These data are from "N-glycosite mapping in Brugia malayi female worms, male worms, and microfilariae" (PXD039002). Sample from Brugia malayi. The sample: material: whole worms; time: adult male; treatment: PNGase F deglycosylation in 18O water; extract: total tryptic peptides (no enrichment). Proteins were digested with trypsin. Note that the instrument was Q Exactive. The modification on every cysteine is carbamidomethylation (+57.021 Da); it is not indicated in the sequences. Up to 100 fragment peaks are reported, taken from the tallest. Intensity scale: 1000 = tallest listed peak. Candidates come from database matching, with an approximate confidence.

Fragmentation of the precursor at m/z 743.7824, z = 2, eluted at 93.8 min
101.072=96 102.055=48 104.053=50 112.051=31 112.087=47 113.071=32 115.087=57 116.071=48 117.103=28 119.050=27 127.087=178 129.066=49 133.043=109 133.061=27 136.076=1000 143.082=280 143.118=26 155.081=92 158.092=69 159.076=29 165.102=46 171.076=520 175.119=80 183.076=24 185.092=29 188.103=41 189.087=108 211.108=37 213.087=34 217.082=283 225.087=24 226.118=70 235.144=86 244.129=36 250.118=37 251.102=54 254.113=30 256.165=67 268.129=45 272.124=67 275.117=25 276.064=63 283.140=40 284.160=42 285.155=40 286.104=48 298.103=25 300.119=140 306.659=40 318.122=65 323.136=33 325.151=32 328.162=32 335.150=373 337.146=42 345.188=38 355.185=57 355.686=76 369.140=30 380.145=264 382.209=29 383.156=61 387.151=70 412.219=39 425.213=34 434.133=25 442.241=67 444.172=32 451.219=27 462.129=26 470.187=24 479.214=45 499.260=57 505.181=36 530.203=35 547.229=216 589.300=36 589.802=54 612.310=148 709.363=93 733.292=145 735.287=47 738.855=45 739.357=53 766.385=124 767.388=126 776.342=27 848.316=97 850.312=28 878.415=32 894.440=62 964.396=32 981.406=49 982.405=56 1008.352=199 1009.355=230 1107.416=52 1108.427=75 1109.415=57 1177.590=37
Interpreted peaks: imm(E) (102.055), imm(R-NH3) (112.087), imm(C(cam)) (133.043), imm(Y) (136.076), y1-NH3 (158.092), y1 (175.119), a2 (189.087), b2 (217.082), y2-NH3 (318.122), y2 (335.150), b3 (380.145), a4 (451.219), internal CDGE (462.129), b4 (479.214), y4-NH3 (530.203), y4 (547.229), y6 (733.292), y7 (848.316), y8 (1008.352), y8 isotope (1009.355), y9 (1107.416)
Proposed peptides: {"TDYVCDGEPDCR": 0.99}
Modifications: only the fixed ones; Matched intensity: 43%; Cleavages seen: 8 of 11; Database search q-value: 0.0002; Precursor neutral mass: 1485.550 Da; Order not shown by the fragments: T1-D2, G7-E8, P9-D10